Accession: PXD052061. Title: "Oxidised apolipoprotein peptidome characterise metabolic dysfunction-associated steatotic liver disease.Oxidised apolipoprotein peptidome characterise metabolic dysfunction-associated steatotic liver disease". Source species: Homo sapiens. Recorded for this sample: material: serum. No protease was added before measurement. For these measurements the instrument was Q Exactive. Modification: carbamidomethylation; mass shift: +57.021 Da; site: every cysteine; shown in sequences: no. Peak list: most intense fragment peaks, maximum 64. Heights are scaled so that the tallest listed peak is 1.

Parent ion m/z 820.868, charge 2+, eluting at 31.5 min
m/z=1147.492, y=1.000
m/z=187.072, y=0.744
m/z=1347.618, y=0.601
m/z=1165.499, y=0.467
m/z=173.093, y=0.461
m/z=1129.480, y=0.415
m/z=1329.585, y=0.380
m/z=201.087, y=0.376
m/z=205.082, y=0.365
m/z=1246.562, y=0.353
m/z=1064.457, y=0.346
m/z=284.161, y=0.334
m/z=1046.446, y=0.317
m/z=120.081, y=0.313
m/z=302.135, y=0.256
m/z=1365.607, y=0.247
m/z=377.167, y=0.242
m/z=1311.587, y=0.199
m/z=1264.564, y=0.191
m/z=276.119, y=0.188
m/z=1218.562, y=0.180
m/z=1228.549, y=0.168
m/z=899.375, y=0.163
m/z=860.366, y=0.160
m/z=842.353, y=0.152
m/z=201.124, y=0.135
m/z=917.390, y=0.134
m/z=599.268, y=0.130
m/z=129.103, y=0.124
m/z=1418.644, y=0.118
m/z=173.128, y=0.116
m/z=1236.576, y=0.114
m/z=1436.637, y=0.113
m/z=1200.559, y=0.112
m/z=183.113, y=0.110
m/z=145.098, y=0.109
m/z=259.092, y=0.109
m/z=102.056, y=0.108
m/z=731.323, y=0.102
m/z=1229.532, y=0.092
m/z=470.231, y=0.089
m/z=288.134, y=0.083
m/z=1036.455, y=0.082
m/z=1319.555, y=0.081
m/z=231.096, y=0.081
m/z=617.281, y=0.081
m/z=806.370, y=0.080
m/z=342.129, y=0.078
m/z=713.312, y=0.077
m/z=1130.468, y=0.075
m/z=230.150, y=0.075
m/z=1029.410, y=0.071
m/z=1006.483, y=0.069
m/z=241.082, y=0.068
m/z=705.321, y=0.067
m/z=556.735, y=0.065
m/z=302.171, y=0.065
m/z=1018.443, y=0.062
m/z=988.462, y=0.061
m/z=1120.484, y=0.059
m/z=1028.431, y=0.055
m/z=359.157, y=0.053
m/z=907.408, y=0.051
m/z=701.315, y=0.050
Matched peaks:
mz,ion
205.08,y2
276.12,y3
377.17,y4
259.09,b2
617.28,b5
731.32,b6
860.37,b7
917.39,b8
1064.46,b9
1165.50,b10
1264.56,b11
1365.61,b12
1436.64,b13
187.07,y2-H2O
359.16,y4-H2O
241.08,b2-H2O
342.13,b3-H2O
470.23,b4-H2O
599.27,b5-H2O
713.31,b6-H2O
842.35,b7-H2O
899.38,b8-H2O
1046.45,b9-H2O
1147.49,b10-H2O
1246.56,b11-H2O
1347.62,b12-H2O
1418.64,b13-H2O
102.06,a1
231.10,a2
1036.46,a9
1236.58,a11
145.10,internal-TA-CO
173.09,internal-TA
173.13,internal-TV-CO
183.11,internal-TV-H2O
201.09,internal-AE
201.12,internal-TV
230.15,internal-TK
284.16,internal-TVT-H2O
302.14,internal-TAE
302.17,internal-TVT
120.08,imm. F
Peptide matches: {"EETKENEGFTVTAEG": 0.99}
Share of listed intensity explained: 78%
Bond coverage: 10 of 14
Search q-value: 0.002
Protein match: Complement C3 (C3, P01024)
Organism: Homo sapiens
Measured neutral mass: 1639.721 Da
Order not fixed by the main ion series: T3-E5, E14-G15